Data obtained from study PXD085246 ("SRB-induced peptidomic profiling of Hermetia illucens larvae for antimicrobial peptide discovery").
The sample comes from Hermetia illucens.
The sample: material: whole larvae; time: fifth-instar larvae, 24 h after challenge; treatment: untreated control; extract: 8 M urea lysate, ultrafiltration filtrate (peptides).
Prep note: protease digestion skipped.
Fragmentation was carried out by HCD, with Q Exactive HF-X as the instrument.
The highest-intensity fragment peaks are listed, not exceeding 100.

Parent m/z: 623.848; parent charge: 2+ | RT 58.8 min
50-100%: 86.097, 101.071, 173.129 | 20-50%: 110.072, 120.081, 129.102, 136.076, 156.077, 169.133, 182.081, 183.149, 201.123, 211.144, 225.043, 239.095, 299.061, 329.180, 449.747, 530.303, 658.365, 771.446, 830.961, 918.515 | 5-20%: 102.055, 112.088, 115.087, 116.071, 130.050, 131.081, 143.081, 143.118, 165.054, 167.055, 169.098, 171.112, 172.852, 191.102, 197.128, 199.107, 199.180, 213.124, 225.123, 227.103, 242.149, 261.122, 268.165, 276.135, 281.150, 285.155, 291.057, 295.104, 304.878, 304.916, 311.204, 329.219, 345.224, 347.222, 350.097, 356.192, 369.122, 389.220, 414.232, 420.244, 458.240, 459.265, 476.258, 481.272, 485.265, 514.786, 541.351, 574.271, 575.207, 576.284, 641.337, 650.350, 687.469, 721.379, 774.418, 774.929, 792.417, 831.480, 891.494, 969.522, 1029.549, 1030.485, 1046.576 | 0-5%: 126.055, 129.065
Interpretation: SLQFLQANGRL - 0.99
Modifications: none
Bond coverage: 7 of 10
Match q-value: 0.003
Protein: Uncharacterized protein (HERILL_LOCUS122, A0A7R8YLT3)
Position in protein: 159-169
Precursor neutral mass: 1245.681 Da
Peak identities: y3 345.224; y4 459.265; y5 530.303; y6 658.365; y7 771.446; y8 918.515; y9 1046.576; b2 201.123; b3 329.180; b4 476.258; y6-NH3 641.337; y9-NH3 1029.549; b4-H2O 458.240; a2 173.129; LQF internal 389.220; Imm-L/I 86.097; Imm-Q 101.071; Imm-R-NH3 112.088; Imm-F 120.081